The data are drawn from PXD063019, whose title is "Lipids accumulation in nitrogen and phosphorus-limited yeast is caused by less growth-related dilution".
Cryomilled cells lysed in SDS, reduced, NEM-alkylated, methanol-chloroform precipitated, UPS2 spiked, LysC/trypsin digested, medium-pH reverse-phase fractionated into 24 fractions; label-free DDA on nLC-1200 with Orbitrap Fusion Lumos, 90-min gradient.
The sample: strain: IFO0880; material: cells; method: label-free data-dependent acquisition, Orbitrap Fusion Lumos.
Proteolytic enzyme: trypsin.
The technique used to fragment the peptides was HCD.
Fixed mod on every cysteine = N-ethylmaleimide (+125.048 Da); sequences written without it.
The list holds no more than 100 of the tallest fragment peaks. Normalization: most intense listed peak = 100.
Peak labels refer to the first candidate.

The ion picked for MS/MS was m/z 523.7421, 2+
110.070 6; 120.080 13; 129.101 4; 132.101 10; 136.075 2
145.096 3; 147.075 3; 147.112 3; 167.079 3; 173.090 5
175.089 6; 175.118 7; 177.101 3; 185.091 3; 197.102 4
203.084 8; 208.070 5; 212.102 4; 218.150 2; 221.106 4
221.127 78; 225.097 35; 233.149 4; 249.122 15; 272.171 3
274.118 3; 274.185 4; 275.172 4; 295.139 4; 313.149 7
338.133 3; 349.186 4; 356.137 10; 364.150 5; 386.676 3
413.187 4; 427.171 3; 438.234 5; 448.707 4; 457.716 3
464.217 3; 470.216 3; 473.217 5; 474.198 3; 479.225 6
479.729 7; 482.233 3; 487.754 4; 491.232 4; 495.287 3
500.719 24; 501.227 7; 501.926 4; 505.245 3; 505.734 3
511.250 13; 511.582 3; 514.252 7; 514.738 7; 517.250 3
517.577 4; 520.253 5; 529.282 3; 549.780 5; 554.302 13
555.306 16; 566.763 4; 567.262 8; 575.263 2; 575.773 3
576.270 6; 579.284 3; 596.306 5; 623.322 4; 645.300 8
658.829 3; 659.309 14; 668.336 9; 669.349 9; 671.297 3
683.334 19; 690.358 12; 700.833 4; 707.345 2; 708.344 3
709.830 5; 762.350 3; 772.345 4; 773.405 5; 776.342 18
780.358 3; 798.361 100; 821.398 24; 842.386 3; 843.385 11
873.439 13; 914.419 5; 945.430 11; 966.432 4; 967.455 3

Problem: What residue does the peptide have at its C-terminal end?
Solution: Lysine, i.e. K.

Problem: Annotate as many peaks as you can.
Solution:
| m/z | ion |
|---|---|
| 147.112 | y1 +K |
| 218.150 | y2 +A |
| 275.172 | y3 +G |
| 438.234 | y4 +Y |
| 596.306 | y6 +SA |
| 683.334 | y7 +S |
| 798.361 | y8 +D |
| 945.430 | y9 +F |
| 473.217 | y9^2 |
| 249.122 | b2 +TF |
| 364.150 | b3 +D |
| 129.101 | y1-H2O |
| 780.358 | y8-H2O |
| 464.217 | y9-H2O^2 |
| 221.127 | a2 |
| 514.738 | prec-H2O^2 |
| 120.080 | F immonium |
| 136.075 | Y immonium |

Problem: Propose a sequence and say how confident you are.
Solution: TFDSSAYGAK, probability 0.99

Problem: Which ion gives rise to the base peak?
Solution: m/z 798.361 is identified as y8, representing the last 8 residues (DSSAYGAK), charge 1+.

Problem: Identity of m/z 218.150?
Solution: What appears at m/z 218.150 is y2, namely the last 2 residues (AK), charge 1+.